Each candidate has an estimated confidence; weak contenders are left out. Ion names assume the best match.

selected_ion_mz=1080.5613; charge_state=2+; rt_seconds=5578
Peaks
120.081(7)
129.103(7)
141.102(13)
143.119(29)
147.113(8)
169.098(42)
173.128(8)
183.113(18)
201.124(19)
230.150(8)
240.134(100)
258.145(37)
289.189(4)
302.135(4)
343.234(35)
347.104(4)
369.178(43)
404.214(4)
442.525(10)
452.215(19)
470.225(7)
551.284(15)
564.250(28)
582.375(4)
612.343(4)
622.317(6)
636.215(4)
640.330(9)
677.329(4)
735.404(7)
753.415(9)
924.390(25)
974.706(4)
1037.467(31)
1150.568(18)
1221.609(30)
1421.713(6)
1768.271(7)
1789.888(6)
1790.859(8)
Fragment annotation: {"147.113": "y1 +K", "289.189": "y3 +AA", "404.214": "y4 +D", "564.250": "y5 +C[Carbamidomethyl]", "677.329": "y6 +I", "924.390": "y8 +C[Carbamidomethyl]S", "1037.467": "y9 +L", "1150.568": "y10 +L", "1221.609": "y11 +A", "1421.713": "y13 +TV", "1789.888": "y17", "201.124": "b2 +LS", "258.145": "b3 +G", "129.103": "y1-H2O", "183.113": "b2-H2O", "240.134": "b3-H2O", "173.128": "a2", "230.150": "a3", "141.102": "internal-PA-CO", "169.098": "internal-PA", "302.135": "internal-AET", "347.104": "internal-C[Carbamidomethyl]DA", "369.178": "internal-PAAE", "470.225": "internal-PAAET"}
Potential peptides:
1. LSGIPAAETVALLC[Carbamidomethyl]SIC[Carbamidomethyl]DAAK, high
Mods: carbamidomethylation on C14 and carbamidomethylation on C17 | Molecular formula: C92H158N24O31S2 | Theoretical neutral mass: 2159.0966 Da | Explained intensity: 73% | Bonds covered: 13 of 20 | Measured neutral mass: 2159.108 Da

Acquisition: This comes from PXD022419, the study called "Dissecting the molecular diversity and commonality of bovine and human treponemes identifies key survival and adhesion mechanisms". Cleavage enzyme: trypsin. Spectra were acquired on Q Exactive.